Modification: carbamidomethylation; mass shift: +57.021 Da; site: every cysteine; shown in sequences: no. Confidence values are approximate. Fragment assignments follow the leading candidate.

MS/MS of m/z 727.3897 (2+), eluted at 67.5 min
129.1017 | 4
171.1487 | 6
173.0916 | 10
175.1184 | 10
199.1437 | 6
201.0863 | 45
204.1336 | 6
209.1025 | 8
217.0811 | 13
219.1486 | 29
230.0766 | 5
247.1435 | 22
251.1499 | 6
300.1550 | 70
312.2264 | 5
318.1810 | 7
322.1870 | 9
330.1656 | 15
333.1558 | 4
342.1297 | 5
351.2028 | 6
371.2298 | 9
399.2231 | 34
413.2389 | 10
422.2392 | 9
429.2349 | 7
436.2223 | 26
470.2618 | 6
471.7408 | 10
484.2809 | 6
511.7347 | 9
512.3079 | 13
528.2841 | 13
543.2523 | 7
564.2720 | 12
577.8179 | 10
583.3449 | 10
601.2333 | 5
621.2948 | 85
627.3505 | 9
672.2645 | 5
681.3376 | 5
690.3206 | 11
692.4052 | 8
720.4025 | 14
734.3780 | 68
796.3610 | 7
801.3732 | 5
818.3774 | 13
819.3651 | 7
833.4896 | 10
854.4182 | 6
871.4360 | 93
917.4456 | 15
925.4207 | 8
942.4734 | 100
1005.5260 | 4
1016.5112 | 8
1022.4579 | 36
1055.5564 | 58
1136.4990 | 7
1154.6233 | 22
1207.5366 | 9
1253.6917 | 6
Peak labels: 171.15 int. VV-CO, 173.09 a2, 175.12 y1, 199.14 int. VV, 201.09 b2, 209.10 int. AH, 251.15 int. HL, 300.16 b3, 312.23 int. VVL, 322.19 int. LAH, 371.23 a4, 399.22 b4, 436.22 y9++, 471.74 y10++, 512.31 b5, 528.28 y11++, 564.27 y6, 577.82 y12++, 583.34 b6, 621.29 y7, 627.35 y13++, 692.41 a7, 720.40 b7, 734.38 y8, 833.49 b8, 854.42 y9-NH3, 871.44 y9, 942.47 y10, 1055.56 y11, 1154.62 y12, 1253.69 y13
Best hit: AEVVLAHLGGGSTSR (confident, 99%)
Molecular formula: C61H104N20O21; Error: -2.5 ppm; Cleavages seen: 9 of 14; Source protein: Dolichyl-diphosphooligosaccharide--protein glycosyltransferase subunit 1 (RPN1, P04843); Residues: 51-65; Taxon: Homo sapiens; Observed mass: 1452.765 Da; Termini: one end was not made by the enzyme

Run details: Origin (species): Homo sapiens. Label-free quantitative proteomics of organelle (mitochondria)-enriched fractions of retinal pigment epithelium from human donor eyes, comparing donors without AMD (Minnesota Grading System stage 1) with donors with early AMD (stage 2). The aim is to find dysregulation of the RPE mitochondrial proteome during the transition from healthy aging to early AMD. The sample: material: retinal pigment epithelium, organelle-enriched fraction; clinical group: no AMD (Minnesota Grading System stage 1). The peptides result from digestion with trypsin. The data come from Orbitrap Fusion Lumos.